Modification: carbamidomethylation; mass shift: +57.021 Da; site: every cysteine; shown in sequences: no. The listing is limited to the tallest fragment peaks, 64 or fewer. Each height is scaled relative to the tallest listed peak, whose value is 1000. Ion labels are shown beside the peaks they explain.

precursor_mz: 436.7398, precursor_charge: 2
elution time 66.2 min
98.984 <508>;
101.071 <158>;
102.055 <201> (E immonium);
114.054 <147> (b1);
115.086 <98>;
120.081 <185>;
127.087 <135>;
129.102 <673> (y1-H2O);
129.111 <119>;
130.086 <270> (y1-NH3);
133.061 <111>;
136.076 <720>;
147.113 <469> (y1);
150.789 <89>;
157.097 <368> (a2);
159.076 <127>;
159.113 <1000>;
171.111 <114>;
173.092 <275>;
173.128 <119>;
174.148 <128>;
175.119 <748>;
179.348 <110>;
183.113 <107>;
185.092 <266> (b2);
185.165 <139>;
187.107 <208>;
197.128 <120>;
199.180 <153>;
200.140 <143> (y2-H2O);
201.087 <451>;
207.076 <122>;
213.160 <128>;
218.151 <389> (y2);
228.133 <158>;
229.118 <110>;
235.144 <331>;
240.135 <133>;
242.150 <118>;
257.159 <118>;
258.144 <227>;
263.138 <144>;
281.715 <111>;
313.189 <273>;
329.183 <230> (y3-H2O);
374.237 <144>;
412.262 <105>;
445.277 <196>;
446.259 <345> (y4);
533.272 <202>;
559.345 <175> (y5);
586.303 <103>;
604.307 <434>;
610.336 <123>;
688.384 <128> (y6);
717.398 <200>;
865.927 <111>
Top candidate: [Acetyl]-AAELVEAK - high
Formula: C38H65N9O14
Mass error: -0.1 ppm
Protein's organism: Homo sapiens

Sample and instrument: The specimen is from Homo sapiens. Recorded for this sample: strain: OSU-CLL; material: cells; treatment: alkyne-tagged analog 19; time: 2 h; extract: click-chemistry biotin azide streptavidin pull-down, tryptic digest. Digest: trypsin. Measured on Orbitrap Fusion Lumos (HCD).